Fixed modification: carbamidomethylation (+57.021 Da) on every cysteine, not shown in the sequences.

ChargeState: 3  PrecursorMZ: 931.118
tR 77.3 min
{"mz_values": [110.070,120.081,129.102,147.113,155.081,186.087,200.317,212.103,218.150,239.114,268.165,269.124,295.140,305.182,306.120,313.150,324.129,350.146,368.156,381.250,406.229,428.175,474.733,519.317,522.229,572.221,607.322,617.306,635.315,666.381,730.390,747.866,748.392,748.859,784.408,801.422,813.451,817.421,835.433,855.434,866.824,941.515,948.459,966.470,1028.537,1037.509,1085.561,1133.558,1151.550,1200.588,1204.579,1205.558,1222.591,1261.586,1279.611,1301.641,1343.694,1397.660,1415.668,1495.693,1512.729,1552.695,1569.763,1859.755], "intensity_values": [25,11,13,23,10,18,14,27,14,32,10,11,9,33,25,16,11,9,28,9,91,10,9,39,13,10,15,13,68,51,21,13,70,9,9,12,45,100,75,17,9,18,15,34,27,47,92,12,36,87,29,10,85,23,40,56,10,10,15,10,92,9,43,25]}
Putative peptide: HTEPGILSMANAGPNTN(deam)GSQFFITSAK
Confidence in the match: 0.99
Monoisotopic mass: 2790.3283 Da | Share of listed intensity explained: 91%
Annotation:
- 147.113: y1
- 218.150: y2
- 305.182: y3
- 406.229: y4
- 519.317: y5
- 666.381: y6
- 813.451: y7
- 941.515: y8
- 1028.537: y9
- 1085.561: y10
- 1200.588: y11
- 1301.641: y12
- 1415.668: y13
- 1512.729: y14
- 1569.763: y15
- 239.114: b2
- 368.156: b3
- 522.229: b5
- 635.315: b6
- 748.392: b7
- 835.433: b8
- 966.470: b9
- 1037.509: b10
- 1151.550: b11
- 1222.591: b12
- 1279.611: b13
- 129.102: y1-H2O
- 1397.660: y13-H2O
- 1495.693: y14-NH3
- 747.866: y14-H2O^2
- 350.146: b3-H2O
- 617.306: b6-H2O
- 730.390: b7-H2O
- 817.421: b8-H2O
- 948.459: b9-H2O
- 474.733: b9-H2O^2
- 1204.579: b12-H2O
- 1205.558: b12-NH3
- 1261.586: b13-H2O
- 607.322: a6
- 155.081: internal PG
- 186.087: internal AN
- 212.103: internal PN
- 268.165: internal PGI
- 269.124: internal GPN
- 295.140: internal PNT-H2O
- 313.150: internal PNT
- 381.250: internal PGIL
- 428.175: internal PNTN(deam)
- 110.070: immonium H
- 120.081: immonium F

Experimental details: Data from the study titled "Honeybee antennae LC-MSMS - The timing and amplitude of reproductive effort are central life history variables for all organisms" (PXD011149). The sample is from Apis mellifera. For digestion, trypsin was used. The mass spectrometer used for acquisition was Q Exactive.